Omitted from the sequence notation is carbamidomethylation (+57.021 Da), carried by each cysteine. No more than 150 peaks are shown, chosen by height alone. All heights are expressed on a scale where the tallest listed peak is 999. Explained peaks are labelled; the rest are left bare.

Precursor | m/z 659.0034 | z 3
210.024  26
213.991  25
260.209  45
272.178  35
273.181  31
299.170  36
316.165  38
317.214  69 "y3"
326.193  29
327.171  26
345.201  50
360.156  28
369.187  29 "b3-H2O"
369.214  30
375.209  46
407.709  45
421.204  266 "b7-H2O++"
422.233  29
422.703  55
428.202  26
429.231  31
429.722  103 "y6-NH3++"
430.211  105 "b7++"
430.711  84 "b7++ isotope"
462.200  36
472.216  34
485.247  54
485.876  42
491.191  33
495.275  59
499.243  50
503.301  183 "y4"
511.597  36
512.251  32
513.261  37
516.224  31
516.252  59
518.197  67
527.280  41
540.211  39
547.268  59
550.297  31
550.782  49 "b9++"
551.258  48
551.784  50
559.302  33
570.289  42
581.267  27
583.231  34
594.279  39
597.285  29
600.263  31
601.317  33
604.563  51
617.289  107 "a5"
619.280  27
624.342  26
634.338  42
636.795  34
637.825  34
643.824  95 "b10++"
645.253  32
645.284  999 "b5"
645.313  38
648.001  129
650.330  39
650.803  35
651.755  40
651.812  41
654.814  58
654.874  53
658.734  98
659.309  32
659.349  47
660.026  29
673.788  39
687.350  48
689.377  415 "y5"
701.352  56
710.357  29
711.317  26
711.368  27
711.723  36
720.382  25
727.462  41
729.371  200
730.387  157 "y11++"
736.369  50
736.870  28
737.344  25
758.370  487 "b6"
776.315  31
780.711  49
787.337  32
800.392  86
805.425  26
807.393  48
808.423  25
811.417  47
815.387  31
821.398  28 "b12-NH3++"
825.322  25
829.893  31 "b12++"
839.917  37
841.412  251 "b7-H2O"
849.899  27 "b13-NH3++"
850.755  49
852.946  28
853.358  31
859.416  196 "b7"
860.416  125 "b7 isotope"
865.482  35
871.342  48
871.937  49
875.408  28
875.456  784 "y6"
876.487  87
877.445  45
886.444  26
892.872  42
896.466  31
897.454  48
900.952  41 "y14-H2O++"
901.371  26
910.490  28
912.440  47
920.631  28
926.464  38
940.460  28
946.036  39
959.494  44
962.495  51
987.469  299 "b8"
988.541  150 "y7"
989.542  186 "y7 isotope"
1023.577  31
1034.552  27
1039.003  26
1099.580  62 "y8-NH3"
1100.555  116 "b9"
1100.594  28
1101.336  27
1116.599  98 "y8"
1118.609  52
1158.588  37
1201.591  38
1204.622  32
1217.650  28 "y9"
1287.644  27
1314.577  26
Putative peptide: RETEEITQIWWWGLK
Reliability: 90%
Mods: none | Elemental formula: C93H135N23O25 | Calculated mass: 1973.9999 Da | Precursor mass error: -5.9 ppm | Explained intensity: 53% | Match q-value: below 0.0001 | Measured neutral mass: 1973.988 Da

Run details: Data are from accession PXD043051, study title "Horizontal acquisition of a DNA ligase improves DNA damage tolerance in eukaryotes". Source organism: Adineta vaga. Experimental condition: material: whole animal soluble protein extract. The protein sample was treated with trypsin for digestion. Instrument = timsTOF Pro.